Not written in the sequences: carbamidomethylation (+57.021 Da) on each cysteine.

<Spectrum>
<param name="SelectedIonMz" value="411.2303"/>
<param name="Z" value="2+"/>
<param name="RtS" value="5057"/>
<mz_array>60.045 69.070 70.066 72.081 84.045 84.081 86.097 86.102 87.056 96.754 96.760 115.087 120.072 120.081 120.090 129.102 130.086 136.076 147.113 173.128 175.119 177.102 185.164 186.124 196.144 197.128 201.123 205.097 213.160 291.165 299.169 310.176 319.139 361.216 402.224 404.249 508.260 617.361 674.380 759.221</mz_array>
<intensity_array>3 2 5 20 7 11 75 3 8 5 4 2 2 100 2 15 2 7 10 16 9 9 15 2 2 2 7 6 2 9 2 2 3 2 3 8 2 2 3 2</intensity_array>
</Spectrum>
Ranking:
* FGNVLGSK | confident
Modified residues: none; Chemical formula: C37H60N10O11; Error: +2.1 ppm; Explained intensity: 78%; Bond coverage: 6 of 7; From protein: MAM domain-containing protein (TRIADDRAFT_64188, B3S5U0); Position in protein: 626-633; Order not fixed by the main ion series: G6-S7
Assigned peaks: y1 (147.11); y3 (291.17); y4 (404.25); y6 (617.36); y7 (674.38); b2 (205.10); b3 (319.14); y1-H2O (129.10); y1-NH3 (130.09); a2 (177.10); precursor-H2O++ (402.22); VL-CO internal (185.16); VL internal (213.16); S immonium (60.05); V immonium (72.08); K-NH3 immonium (84.08); L/I immonium (86.10); N immonium (87.06); F immonium (120.08)

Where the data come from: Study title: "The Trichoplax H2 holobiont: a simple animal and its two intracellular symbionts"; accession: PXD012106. Sample source (organism): Trichoplax sp. H2. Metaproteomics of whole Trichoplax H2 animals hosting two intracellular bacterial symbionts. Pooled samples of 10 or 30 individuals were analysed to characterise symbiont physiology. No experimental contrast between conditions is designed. The sample: material: whole animals. For digestion, trypsin was used. Fragmentation was carried out by HCD, with Q Exactive as the instrument.